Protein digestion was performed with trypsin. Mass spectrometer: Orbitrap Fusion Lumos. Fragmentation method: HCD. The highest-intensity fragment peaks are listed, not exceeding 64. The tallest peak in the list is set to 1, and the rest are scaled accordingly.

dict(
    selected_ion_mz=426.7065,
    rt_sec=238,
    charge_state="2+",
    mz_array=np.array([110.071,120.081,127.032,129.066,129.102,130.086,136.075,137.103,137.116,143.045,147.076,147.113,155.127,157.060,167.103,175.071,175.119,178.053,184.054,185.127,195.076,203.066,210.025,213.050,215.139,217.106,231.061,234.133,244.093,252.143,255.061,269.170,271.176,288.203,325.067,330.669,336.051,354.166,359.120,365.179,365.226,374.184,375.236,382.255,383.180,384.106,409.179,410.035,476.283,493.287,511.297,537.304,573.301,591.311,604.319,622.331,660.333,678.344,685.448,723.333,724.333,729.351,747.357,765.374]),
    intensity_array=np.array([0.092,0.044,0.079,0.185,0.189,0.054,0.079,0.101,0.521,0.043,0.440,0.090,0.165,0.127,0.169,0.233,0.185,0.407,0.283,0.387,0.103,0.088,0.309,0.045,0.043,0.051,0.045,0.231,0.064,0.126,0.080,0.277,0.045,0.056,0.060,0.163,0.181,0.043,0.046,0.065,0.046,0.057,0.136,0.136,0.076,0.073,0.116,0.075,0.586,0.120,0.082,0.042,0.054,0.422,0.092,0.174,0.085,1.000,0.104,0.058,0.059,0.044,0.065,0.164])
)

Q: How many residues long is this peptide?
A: Number of residues: 8.

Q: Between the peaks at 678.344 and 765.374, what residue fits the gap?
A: Observed 87.030, residue mass 87.032, matched to serine (S).

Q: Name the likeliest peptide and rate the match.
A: SSSDTSIR
Assignment confidence: confident, 99%

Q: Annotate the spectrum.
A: y1 +R 175.12, y2 +I 288.20, y3 +S 375.24, y4 +T 476.28, y5 +D 591.31, y6 +S 678.34, y7 +S 765.37, b2 +SS 175.07, y2-17 271.18, y5-18 573.30, y6-18 660.33, y6-18(2+) 330.67, y7-18 747.36, y7-18(2+) 374.18, b2-18 157.06, b3-18 244.09, b4-18 359.12, a2 147.08

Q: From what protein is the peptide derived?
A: Kinesin-like protein KIF14 (KIF14, Q15058), residues 1119 to 1126.

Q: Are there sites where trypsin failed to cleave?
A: No site was missed.

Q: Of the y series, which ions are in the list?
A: y1, y2, y3, y4, y5, y6 and y7.

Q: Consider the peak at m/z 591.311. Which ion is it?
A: Ion: y5. m/z: 591.311. Corresponds to the last 5 residues (DTSIR), charge 1+.